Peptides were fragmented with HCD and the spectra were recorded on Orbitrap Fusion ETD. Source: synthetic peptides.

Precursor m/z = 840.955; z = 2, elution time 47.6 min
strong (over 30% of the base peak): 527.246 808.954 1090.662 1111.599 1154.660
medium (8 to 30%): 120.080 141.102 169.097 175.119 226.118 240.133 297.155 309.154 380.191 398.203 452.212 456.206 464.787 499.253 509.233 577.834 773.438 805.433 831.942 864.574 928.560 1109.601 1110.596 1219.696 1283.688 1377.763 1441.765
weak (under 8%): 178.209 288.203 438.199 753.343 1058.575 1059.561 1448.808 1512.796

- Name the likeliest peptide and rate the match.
  APAGTEPEPIAM[+15.9949]LVLR
Estimated probability: 0.99

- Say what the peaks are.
  141.102 a2, 169.097 b2, 175.119 y1, 226.118 internal PAG, 240.133 b3, 288.203 y2, 297.155 b4, 380.191 b5-18, 398.203 b5, 456.206 internal PAGTE, 464.787 y8^2+, 499.253 a6, 509.233 b6-18, 527.246 b6, 577.834 y10^2+, 753.343 b8, 773.438 y15-64^2+, 805.433 y15^2+, 808.954 parent-64^2+, 831.942 parent-18^2+, 864.574 y8-64, 928.560 y8, 1090.662 y10-64, 1154.660 y10, 1219.696 y11-64, 1283.688 y11, 1377.763 y13-64, 1441.765 y13, 1448.808 y14-64, 1512.796 y14

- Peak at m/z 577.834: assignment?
  m/z 577.834 is identified as y10^2+, representing the last 10 residues (PEPIAMLVLR), charge 2+.

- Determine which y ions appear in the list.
  y1, y2, y8, y10, y11, y13, y14 and y15.

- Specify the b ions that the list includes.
  b2, b3, b4, b5, b6 and b8.